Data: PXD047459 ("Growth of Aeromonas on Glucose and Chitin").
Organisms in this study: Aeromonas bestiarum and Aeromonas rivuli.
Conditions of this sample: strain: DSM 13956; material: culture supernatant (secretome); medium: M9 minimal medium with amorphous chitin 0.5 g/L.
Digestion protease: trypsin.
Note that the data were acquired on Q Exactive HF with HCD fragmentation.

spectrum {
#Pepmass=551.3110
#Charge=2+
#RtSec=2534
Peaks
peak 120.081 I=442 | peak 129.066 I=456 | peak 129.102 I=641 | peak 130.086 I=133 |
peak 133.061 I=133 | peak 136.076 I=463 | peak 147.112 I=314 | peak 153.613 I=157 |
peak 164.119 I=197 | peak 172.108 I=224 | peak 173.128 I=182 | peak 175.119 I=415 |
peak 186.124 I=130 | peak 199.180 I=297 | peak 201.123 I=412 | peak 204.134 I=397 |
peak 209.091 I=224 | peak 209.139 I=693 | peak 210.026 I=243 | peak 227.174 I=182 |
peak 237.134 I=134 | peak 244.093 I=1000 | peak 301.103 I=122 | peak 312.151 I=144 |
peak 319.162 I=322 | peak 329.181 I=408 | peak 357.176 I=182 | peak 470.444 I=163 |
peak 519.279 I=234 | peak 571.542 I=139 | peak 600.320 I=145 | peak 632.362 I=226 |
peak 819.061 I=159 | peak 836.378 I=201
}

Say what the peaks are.
244.093 -> b3 | 129.102 -> y1-H2O | 129.066 -> b2 | 329.181 -> a4 | 204.134 -> y2 | 319.162 -> y3 | 147.112 -> y1 | 519.279 -> y5 | 632.362 -> y6 | 357.176 -> b4 | 130.086 -> y1-NH3 | 186.124 -> y2-H2O

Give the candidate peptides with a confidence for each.
#1 AGDIIISIDGK 99%

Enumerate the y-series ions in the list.
y1, y2, y3, y5 and y6.

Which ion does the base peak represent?
mz=244.093; ion=b3; description=the first 3 residues (AGD), charge 1+

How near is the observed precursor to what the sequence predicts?
The error is -0.3 ppm relative to the theoretical m/z of 551.3111.